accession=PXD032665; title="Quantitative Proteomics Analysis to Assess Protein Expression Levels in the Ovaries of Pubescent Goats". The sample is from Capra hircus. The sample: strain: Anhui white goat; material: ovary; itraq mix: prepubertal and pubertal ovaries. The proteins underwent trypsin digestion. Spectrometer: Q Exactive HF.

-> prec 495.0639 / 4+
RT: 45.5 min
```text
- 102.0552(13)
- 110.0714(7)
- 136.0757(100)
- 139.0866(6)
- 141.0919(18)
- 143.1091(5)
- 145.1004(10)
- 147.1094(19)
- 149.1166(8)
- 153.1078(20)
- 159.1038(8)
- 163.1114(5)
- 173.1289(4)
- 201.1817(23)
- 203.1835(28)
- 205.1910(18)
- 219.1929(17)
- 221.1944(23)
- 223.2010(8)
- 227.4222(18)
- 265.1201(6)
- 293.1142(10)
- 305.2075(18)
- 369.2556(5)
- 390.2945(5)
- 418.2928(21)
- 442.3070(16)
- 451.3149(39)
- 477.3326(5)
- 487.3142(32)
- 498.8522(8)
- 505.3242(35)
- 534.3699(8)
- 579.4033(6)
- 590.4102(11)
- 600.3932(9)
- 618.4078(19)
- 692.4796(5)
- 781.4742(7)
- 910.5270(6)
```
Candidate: (+304.21)-LSIYEALK(+304.21)K(+304.21) (99%)
Chemical formula: C71[13C]21H157N20[15N]3O23; Backbone bonds with an ion: 8 of 8; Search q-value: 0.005; Source protein: Plectin (PLEC, A0A452FMX3); Organism: Capra hircus; Residues the ladder does not order: none
Fragment annotation:
```text
- 102.0552(13) [immonium E]
- 110.0714(7) [?]
- 136.0757(100) [immonium Y]
- 139.0866(6) [?]
- 141.0919(18) [?]
- 143.1091(5) [?]
- 145.1004(10) [?]
- 147.1094(19) [?]
- 149.1166(8) [?]
- 153.1078(20) [?]
- 159.1038(8) [?]
- 163.1114(5) [?]
- 173.1289(4) [?]
- 201.1817(23) [?]
- 203.1835(28) [?]
- 205.1910(18) [?]
- 219.1929(17) [?]
- 221.1944(23) [?]
- 223.2010(8) [?]
- 227.4222(18) [?]
- 265.1201(6) [?]
- 293.1142(10) [?]
- 305.2075(18) [?]
- 369.2556(5) [?]
- 390.2945(5) [a(1)]
- 418.2928(21) [b(1)]
- 442.3070(16) [y(2)(2+)]
- 451.3149(39) [y(1)]
- 477.3326(5) [a(2)]
- 487.3142(32) [b(2)-H2O]
- 498.8522(8) [y(3)(2+)]
- 505.3242(35) [b(2)]
- 534.3699(8) [y(4)(2+)]
- 579.4033(6) [?]
- 590.4102(11) [a(3)]
- 600.3932(9) [b(3)-H2O]
- 618.4078(19) [b(3)]
- 692.4796(5) [?]
- 781.4742(7) [b(4)]
- 910.5270(6) [?]
```